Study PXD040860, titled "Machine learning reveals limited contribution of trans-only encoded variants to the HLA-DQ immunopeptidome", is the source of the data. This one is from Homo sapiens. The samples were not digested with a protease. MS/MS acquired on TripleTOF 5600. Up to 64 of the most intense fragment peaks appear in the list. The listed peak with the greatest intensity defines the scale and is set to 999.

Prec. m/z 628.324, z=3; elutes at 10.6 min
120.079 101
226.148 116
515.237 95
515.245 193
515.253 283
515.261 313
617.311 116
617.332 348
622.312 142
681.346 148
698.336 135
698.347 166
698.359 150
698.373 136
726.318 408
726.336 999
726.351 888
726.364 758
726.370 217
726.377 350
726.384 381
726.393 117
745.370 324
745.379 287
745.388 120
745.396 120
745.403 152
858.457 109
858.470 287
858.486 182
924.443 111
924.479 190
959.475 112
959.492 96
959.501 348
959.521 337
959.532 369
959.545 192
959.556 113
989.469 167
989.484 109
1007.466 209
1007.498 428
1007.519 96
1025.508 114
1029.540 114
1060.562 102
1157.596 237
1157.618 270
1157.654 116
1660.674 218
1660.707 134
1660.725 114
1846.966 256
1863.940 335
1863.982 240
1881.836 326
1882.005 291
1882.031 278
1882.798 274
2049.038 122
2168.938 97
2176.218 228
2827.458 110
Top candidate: RPSSSPNPTTIQNENLK (0.90)
PTMs: none
Molecular formula: C78H131N25O29
Intensity explained: 24%
Bonds covered: 7 of 16
Protein match: Kinase D-interacting substrate of 220 kDa (KIDINS220, Q9ULH0)
Taxon: Homo sapiens
Precursor neutral mass: 1881.950 Da
Ions assigned:
- y5, 617.332
- y6, 745.388
- y7, 858.470
- y8, 959.521
- y9, 1060.562
- y10, 1157.618
- b5, 515.261
- b7, 726.351
- b9, 924.443
- b10, 1025.508
- b10-H2O, 1007.498
- a7, 698.359
- parent-H2O(3+), 622.312